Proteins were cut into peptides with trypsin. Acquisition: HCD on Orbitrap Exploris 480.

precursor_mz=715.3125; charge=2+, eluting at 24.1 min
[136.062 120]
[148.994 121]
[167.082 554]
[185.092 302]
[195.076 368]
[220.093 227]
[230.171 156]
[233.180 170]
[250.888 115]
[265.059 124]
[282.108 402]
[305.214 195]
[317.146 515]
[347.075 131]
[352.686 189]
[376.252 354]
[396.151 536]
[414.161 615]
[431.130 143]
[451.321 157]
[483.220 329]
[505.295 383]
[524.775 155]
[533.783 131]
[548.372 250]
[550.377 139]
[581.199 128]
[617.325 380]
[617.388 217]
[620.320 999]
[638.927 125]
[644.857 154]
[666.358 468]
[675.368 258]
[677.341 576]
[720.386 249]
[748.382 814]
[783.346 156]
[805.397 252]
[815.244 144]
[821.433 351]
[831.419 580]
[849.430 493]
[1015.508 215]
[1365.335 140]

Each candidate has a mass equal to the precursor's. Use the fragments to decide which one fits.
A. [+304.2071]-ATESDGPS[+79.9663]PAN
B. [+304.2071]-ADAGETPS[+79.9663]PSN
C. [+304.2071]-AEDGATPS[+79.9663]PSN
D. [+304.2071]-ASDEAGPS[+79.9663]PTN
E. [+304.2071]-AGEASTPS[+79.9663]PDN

Candidate C. The counts of b and y ions that match are 1 for A, 6 for B, 9 for C, 1 for D and 3 for E.

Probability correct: 99%
Annotated peaks:
- 620.320: b(3)
- 748.382: b(5)
- 831.419: b(6)-H2O
- 677.341: b(4)
- 167.082: int PS-H2O
- 317.146: y(3)
- 849.430: b(6)
- 505.295: b(2)
- 376.252: b(1)
- 821.433: a(6)
- 483.220: y(5)-H3PO4
- 185.092: int PS
- 720.386: a(5)
- 220.093: y(2)
- 1015.508: b(8)-H3PO4
- 305.214: intact tag
- 581.199: y(5)
- 265.059: int PS[+79.9663]